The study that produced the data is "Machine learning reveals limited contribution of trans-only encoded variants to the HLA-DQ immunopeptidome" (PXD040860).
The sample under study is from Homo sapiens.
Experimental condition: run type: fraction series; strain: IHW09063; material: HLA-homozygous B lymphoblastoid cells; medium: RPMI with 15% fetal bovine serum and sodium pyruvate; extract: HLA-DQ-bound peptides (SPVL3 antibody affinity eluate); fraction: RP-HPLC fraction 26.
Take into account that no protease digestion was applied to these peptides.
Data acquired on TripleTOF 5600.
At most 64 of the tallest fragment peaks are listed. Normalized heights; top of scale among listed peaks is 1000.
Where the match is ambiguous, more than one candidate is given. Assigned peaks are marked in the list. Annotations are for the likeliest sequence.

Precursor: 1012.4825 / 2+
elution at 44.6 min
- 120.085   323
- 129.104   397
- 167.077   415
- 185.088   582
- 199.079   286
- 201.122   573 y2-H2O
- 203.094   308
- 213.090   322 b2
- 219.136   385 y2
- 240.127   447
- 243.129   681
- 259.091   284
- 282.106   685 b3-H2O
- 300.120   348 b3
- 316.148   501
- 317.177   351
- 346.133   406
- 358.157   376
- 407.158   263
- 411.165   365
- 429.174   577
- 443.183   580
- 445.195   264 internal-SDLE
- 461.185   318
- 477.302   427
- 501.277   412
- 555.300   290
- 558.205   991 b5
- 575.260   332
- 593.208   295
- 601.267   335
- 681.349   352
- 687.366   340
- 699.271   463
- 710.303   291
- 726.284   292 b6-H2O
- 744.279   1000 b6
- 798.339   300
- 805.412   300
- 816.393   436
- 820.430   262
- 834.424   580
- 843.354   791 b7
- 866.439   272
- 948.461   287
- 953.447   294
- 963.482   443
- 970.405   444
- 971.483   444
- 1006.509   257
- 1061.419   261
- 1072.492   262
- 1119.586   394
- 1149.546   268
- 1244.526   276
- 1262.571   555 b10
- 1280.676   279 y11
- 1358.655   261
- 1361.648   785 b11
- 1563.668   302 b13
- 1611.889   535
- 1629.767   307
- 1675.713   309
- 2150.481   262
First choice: DPSEEWVQKYVSDLELS
Assignment confidence: 99%
Modified residues: none; Explained intensity: 29%; Bond coverage: 9 of 16; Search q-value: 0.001; Observed mass: 2022.950 Da